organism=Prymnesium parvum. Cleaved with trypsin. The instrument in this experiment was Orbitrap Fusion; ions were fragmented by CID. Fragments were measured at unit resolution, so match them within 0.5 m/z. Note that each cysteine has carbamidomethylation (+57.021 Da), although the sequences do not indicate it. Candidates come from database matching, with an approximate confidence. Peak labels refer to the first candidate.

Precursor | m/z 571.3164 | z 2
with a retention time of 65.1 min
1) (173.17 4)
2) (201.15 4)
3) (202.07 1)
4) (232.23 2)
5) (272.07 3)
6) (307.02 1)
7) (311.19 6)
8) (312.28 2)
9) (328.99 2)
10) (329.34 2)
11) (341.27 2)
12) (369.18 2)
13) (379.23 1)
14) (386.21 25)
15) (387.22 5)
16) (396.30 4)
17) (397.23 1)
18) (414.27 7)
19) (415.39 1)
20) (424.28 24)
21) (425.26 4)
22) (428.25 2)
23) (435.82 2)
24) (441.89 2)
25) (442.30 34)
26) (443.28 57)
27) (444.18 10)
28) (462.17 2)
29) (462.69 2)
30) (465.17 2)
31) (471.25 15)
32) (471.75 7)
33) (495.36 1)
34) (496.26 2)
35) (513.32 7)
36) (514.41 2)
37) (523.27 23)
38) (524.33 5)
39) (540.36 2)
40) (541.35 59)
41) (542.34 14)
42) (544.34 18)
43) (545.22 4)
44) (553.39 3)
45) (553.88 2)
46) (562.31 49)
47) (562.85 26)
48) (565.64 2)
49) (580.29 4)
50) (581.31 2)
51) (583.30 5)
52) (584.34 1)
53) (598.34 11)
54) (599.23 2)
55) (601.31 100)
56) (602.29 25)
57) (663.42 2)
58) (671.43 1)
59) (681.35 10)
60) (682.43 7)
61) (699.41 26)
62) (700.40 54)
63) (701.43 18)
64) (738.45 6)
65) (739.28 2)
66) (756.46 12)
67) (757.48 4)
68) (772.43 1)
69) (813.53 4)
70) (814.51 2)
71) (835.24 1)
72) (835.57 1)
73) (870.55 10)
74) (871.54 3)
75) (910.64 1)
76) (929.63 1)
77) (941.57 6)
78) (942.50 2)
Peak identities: 232.23 -> y2 +GR | 386.21 -> y4 +PG | 443.28 -> y5 +G | 544.34 -> y6 +T | 601.31 -> y7 +G | 700.40 -> y8 +V | 813.53 -> y9 +L | 870.55 -> y10 +G | 435.82 -> y10++ | 941.57 -> y11 +A | 471.25 -> y11++ | 201.15 -> b2 +SL | 442.30 -> b5 +AGL | 541.35 -> b6 +V | 598.34 -> b7 +G | 699.41 -> b8 +T | 756.46 -> b9 +G | 583.30 -> y7-H2O | 311.19 -> b4-H2O | 424.28 -> b5-H2O | 523.27 -> b6-H2O | 580.29 -> b7-H2O | 681.35 -> b8-H2O | 738.45 -> b9-H2O | 173.17 -> a2 | 414.27 -> a5 | 513.32 -> a6 | 562.31 -> p-H2O++ | 387.22 -> y4 iso1 | 444.18 -> y5 iso1 | 524.33 -> b6-H2O iso1 | 542.34 -> b6 iso1 | 545.22 -> y6 iso1 | 581.31 -> b7-H2O iso1 | 599.23 -> b7 iso1 | 602.29 -> y7 iso1 | 701.43 -> y8 iso1 | 739.28 -> b9-H2O iso1 | 757.48 -> b9 iso1 | 814.51 -> y9 iso1 | 871.54 -> y10 iso1 | 942.50 -> y11 iso1
Leading candidate: SLAGLVGTGPGGR, firm, 99%
Modified residues: none
Chemical formula: C48H84N16O16
Mass error: -6.0 ppm
Share of listed intensity explained: 87%
Bond coverage: 9 of 12
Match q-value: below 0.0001
Source protein: Acetyltransferase component of pyruvate dehydrogenase complex (AB1Y20_005809, A0AB34J0U7)
Order not fixed by the main ion series: S1-L2, P10-G11, G12-R13